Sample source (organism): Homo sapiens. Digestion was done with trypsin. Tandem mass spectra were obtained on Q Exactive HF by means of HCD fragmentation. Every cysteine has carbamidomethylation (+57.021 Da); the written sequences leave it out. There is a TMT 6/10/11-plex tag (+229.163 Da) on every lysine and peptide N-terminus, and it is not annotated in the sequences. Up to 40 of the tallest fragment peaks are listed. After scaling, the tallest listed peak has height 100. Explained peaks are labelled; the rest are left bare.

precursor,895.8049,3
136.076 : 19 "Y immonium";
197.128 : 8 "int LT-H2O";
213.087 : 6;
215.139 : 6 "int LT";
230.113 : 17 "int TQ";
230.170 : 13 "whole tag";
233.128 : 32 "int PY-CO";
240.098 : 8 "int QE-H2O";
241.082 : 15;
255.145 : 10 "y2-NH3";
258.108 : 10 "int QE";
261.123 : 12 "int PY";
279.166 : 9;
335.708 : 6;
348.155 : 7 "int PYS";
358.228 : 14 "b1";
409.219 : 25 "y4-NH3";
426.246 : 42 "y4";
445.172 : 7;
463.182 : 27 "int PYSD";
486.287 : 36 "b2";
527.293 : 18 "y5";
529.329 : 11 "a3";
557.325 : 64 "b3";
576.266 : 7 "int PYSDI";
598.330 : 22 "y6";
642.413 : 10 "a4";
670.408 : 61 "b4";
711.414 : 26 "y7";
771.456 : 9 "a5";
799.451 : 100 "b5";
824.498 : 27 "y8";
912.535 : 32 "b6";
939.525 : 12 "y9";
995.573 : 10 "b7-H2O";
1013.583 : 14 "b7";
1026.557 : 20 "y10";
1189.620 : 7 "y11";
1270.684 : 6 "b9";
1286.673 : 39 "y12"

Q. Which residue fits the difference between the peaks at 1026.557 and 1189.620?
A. The separation is 163.063, consistent with tyrosine (Y) at residue mass 163.063.

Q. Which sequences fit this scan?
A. QQAIELTQEEPYSDIIATPGPR - high

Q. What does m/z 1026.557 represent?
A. At m/z 1026.557: y10, corresponding to the last 10 residues (SDIIATPGPR), charge 1+.

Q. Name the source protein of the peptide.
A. Double-strand-break repair protein rad21 homolog (RAD21, O60216), residues 606 to 627.